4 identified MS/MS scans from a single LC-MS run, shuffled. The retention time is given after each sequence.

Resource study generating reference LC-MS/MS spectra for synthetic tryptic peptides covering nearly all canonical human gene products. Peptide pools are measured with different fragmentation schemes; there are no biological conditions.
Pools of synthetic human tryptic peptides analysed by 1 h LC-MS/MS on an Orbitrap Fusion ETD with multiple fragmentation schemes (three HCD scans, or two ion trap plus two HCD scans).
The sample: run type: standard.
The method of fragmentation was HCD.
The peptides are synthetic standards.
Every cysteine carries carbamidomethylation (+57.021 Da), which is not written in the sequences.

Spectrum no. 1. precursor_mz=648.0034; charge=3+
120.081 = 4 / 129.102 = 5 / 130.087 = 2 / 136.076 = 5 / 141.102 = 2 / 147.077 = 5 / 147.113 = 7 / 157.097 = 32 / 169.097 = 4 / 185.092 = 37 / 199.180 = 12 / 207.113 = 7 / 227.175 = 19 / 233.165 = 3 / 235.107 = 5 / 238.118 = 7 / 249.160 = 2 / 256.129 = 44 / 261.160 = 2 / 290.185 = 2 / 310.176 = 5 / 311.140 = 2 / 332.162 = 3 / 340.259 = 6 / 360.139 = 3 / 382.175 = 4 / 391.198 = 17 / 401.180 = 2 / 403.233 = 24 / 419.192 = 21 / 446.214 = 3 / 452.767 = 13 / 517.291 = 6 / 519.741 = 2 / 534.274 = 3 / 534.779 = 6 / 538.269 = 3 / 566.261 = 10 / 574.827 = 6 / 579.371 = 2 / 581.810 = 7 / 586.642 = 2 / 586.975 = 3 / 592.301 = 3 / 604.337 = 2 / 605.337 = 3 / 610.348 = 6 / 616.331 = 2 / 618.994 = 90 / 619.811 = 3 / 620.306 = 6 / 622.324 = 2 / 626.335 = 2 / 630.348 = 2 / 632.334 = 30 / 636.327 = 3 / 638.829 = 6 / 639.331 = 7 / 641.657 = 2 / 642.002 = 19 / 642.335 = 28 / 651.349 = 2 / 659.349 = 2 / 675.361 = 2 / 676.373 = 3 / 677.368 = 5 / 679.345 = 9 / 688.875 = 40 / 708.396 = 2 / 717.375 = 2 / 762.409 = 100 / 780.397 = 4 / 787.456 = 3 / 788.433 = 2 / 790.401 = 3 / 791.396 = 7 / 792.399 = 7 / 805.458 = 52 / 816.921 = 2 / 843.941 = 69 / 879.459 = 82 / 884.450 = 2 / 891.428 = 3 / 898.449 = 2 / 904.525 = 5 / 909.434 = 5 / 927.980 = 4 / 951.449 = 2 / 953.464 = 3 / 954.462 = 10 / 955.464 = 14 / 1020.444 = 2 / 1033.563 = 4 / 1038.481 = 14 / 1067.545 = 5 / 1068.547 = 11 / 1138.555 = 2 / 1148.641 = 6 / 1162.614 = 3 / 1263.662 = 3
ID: SPAYFITEEVPERIYK
ID confidence: 0.99
Annotation:
147.113  y1
310.176  y2
290.185  y4++
805.458  y6
403.233  y6++
904.525  y7
452.767  y7++
1033.563  y8
517.291  y8++
1162.614  y9
581.810  y9++
1263.662  y10
632.334  y10++
688.875  y11++
762.409  y12++
843.941  y13++
879.459  y14++
586.642  y14+++
927.980  y15++
618.994  y15+++
185.092  b2
256.129  b3
419.192  b4
566.261  b5
679.345  b6
780.397  b7
909.434  b8
1038.481  b9
816.921  b14++
898.449  b15++
129.102  y1-H2O
130.087  y1-NH3
147.077  y2-NH3++
788.433  y6-NH3
238.118  b3-H2O
401.180  b4-H2O
891.428  b8-H2O
157.097  a2
391.198  a4
538.269  a5
651.349  a6
642.002  prec-H2O+++
642.335  prec-NH3+++
141.102  int PA-CO
169.097  int PA
207.113  int AY-CO
233.165  int FI-CO
235.107  int AY
261.160  int FI
311.140  int YF
332.162  int PAY
360.139  int TEE
382.175  int AYF
659.349  int PERIY
120.081  immonium F
136.076  immonium Y
586.975  y14+++ iso1
Recorded at 41.4 min

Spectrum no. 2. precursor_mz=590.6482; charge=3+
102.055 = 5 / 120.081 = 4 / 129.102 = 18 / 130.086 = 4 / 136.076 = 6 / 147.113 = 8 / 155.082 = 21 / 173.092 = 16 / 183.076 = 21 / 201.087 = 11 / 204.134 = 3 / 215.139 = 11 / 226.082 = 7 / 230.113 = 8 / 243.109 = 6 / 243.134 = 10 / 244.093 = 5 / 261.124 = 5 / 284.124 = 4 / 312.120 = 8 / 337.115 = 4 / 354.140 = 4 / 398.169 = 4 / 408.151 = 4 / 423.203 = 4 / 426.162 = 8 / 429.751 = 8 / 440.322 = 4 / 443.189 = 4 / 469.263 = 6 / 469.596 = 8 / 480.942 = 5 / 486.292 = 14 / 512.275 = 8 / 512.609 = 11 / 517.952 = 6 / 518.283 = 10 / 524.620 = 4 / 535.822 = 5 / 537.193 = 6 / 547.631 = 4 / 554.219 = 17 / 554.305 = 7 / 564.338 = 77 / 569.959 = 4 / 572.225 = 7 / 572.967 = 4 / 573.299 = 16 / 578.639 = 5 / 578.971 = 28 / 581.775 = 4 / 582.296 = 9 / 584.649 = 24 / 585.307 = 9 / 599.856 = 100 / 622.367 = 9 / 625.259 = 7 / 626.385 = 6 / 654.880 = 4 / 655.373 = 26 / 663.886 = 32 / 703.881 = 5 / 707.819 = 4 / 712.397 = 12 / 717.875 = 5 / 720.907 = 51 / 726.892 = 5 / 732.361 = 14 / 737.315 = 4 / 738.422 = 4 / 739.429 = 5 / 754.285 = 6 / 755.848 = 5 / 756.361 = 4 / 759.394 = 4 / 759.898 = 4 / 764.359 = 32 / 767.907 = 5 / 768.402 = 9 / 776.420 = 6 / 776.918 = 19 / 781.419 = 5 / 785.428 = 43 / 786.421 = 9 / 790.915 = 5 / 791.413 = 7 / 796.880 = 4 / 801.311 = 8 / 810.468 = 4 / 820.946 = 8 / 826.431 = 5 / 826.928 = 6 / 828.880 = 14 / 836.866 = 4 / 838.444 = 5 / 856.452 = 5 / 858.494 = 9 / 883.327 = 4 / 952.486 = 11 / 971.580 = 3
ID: EAENQAGVLHVGRVYK
ID confidence: 0.99
Annotation:
147.113  y1
622.367  y5
858.494  y7
429.751  y7++
971.580  y8
486.292  y8++
535.822  y9++
564.338  y10++
599.856  y11++
663.886  y12++
720.907  y13++
480.942  y13+++
785.428  y14++
820.946  y15++
547.631  y15+++
201.087  b2
572.225  b5
129.102  y1-H2O
130.086  y1-NH3
655.373  y12-NH3++
712.397  y13-NH3++
776.420  y14-H2O++
776.918  y14-NH3++
183.076  b2-H2O
312.120  b3-H2O
426.162  b4-H2O
554.219  b5-H2O
625.259  b6-H2O
102.055  a1
173.092  a2
584.649  prec-H2O+++
226.082  int EN-H2O
243.109  int NQ
244.093  int EN
443.189  int AENQ
136.076  immonium Y
Recorded at 25.9 min

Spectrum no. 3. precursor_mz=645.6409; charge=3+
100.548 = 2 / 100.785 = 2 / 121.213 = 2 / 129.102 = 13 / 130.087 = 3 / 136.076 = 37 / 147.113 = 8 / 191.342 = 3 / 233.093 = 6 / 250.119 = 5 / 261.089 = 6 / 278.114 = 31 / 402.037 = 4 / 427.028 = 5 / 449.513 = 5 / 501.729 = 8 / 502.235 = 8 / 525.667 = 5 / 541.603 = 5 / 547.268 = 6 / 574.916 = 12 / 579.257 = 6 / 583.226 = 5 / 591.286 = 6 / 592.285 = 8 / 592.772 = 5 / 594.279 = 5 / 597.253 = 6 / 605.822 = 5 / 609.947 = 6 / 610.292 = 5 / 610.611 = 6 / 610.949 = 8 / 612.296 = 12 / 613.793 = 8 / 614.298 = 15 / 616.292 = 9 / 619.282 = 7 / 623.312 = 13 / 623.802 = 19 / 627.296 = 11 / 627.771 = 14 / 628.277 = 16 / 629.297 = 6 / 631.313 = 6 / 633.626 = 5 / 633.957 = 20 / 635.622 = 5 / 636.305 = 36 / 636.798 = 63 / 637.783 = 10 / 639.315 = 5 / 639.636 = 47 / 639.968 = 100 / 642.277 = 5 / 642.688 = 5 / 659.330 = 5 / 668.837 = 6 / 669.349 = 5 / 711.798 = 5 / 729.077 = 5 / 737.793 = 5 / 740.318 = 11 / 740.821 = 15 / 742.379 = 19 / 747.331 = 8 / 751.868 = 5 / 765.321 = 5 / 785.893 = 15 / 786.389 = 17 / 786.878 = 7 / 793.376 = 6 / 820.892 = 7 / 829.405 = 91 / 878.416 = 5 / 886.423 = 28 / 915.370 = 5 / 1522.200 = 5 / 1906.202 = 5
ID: YNSSFISHQRNHTSEK
ID confidence: 0.99
Annotation:
147.113  y1
612.296  y10++
668.837  y11++
742.379  y12++
785.893  y13++
829.405  y14++
886.423  y15++
591.286  y15+++
278.114  b2
786.878  b13++
129.102  y1-H2O
130.087  y1-NH3
820.892  y14-NH3++
261.089  b2-NH3
250.119  a2
639.636  prec-H2O+++
639.968  prec-NH3+++
136.076  immonium Y
786.389  y13++ iso1
Recorded at 15.9 min

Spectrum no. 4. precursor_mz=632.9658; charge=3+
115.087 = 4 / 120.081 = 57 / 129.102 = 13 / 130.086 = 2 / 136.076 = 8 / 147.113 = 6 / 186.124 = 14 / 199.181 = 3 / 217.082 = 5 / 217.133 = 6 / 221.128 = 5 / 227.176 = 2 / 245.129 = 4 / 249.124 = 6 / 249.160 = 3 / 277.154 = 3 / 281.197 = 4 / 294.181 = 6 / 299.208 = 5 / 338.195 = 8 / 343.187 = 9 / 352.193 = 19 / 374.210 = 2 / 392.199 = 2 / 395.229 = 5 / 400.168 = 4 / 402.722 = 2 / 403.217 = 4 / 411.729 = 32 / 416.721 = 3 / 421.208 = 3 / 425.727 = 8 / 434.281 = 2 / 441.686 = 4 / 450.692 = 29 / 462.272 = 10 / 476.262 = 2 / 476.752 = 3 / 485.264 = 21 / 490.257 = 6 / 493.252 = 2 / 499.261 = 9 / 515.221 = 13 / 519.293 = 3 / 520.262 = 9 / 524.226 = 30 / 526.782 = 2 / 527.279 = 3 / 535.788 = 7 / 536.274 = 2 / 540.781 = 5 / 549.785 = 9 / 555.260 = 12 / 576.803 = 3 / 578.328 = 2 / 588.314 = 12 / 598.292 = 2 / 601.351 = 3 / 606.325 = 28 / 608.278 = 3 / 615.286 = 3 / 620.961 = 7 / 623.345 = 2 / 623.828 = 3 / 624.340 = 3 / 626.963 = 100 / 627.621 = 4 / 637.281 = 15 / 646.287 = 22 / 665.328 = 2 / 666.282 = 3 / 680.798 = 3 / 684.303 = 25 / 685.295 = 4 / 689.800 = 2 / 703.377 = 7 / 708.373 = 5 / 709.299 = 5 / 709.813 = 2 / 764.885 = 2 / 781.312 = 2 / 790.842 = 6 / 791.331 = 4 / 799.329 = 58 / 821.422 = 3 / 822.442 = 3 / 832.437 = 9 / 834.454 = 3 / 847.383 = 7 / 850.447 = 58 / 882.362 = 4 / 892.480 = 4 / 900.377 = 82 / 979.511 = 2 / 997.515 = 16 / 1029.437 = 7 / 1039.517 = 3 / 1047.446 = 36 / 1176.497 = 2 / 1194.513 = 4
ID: GKLYGSPFFTDECTFK
ID confidence: 0.99
Annotation:
147.113  y1
294.181  y2
395.229  y3
555.260  y4
684.303  y5
799.329  y6
400.168  y6++
900.377  y7
450.692  y7++
1047.446  y8
524.226  y8++
1194.513  y9
646.287  y10++
689.800  y11++
186.124  b2
299.208  b3
462.272  b4
519.293  b5
606.325  b6
703.377  b7
352.193  b7++
850.447  b8
425.727  b8++
997.515  b9
499.261  b9++
549.785  b10++
129.102  y1-H2O
130.086  y1-NH3
277.154  y2-NH3
781.312  y6-H2O
882.362  y7-H2O
441.686  y7-H2O++
1029.437  y8-H2O
515.221  y8-H2O++
1176.497  y9-H2O
637.281  y10-H2O++
680.798  y11-H2O++
790.842  y13-H2O++
791.331  y13-NH3++
847.383  y14-H2O++
281.197  b3-H2O
588.314  b6-H2O
343.187  b7-H2O++
832.437  b8-H2O
416.721  b8-H2O++
979.511  b9-H2O
490.257  b9-H2O++
540.781  b10-H2O++
598.292  b11-H2O++
578.328  a6
626.963  prec-H2O+++
217.082  int TD
217.133  int PF-CO
221.128  int FT-CO
245.129  int PF
249.124  int FT
392.199  int PFF
421.208  int LYGS
120.081  immonium F
136.076  immonium Y
Recorded at 40.7 min